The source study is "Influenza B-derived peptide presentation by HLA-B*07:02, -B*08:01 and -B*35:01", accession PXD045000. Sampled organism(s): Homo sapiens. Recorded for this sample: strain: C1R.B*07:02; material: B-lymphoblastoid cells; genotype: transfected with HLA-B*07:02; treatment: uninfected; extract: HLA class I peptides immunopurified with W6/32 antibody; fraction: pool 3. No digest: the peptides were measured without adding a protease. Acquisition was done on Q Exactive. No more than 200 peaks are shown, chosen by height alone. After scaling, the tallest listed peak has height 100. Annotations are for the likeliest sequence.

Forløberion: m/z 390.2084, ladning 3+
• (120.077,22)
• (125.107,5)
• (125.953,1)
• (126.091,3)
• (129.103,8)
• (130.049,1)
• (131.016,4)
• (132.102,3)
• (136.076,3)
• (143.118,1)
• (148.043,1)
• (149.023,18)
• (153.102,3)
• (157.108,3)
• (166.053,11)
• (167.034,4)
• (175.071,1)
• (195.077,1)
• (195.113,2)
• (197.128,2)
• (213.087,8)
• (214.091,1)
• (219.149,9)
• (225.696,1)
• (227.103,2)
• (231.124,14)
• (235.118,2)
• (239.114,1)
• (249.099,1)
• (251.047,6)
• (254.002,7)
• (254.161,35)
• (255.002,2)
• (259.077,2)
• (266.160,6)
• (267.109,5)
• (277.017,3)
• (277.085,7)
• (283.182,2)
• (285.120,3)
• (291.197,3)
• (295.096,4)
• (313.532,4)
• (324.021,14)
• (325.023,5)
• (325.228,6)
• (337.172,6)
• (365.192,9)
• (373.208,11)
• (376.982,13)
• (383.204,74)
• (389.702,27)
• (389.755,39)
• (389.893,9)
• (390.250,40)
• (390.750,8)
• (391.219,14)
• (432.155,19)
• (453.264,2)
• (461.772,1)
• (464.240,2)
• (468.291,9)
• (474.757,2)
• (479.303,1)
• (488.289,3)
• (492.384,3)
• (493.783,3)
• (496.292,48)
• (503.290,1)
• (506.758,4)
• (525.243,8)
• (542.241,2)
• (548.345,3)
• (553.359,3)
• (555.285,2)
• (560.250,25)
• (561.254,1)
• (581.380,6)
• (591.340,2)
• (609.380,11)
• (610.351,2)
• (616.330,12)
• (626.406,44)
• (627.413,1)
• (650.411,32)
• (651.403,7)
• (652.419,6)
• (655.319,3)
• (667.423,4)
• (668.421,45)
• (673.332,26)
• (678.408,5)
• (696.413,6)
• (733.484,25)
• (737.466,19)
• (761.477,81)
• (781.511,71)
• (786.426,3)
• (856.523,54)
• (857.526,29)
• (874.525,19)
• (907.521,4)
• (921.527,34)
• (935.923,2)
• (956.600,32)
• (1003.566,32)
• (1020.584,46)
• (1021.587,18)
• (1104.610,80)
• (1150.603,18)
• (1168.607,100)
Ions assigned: 166.053 is y1 | 295.096 is y2 | 432.155 is y3 | 560.250 is y4 | 673.332 is y5 | 337.172 is y5^2 | 786.426 is y6 | 506.758 is y8^2 | 254.161 is b2 | 383.204 is b3 | 496.292 is b4 | 737.466 is b6 | 874.525 is b7 | 1003.566 is b8 | 148.043 is y1-H2O | 277.085 is y2-H2O | 542.241 is y4-H2O | 655.319 is y5-H2O | 365.192 is b3-H2O | 856.523 is b7-H2O | 468.291 is a4 | 1168.607 is p | 561.254 is y4 13C | 857.526 is b7-H2O 13C
Rank 1: RPEILKHEM[Oxidation] 0.99
Elemental formula: C50H85N15O15S | Explained intensity: 35% | Source protein: AP-1 complex subunit beta-1 (AP1B1, Q10567) | Observed mass: 1167.603 Da | Stretches of unproven order: none